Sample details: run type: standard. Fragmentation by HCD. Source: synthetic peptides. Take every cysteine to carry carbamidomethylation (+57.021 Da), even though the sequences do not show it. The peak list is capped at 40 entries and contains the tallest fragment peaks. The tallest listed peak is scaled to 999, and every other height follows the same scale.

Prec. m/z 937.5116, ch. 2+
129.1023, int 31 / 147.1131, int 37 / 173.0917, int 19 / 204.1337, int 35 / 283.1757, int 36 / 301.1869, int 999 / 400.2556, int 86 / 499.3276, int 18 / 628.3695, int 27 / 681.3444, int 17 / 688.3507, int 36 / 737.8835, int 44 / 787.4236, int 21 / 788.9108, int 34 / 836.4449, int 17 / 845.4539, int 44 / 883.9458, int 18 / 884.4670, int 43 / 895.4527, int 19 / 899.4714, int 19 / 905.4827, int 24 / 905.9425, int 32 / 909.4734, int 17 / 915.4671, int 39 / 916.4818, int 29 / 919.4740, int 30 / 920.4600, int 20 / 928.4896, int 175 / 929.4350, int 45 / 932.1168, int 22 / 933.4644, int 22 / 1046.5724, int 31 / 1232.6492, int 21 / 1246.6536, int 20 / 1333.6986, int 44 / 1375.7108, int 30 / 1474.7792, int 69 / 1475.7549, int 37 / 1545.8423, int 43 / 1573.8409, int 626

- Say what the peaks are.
  y1	147.1131
y2	204.1337
y3	301.1869
y4	400.2556
y5	499.3276
y6	628.3695
y9	1046.5724
y10	1232.6492
y11	1333.6986
y14++	788.9108
y15++	845.4539
b11	1246.6536
b12	1375.7108
b12++	688.3507
b13	1474.7792
b13++	737.8835
b14	1573.8409
b14++	787.4236
y1-H2O	129.1023
y3-H2O	283.1757
y15-H2O++	836.4449
a14	1545.8423
precursor-H2O++	928.4896

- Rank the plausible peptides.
  1) LAIGSVTWFRDEVVPGK - 0.99

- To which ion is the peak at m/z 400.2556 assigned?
  m/z 400.2556 is y4: the last 4 residues (VPGK), charge 1+.

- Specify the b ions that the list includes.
  b11, b12, b13 and b14.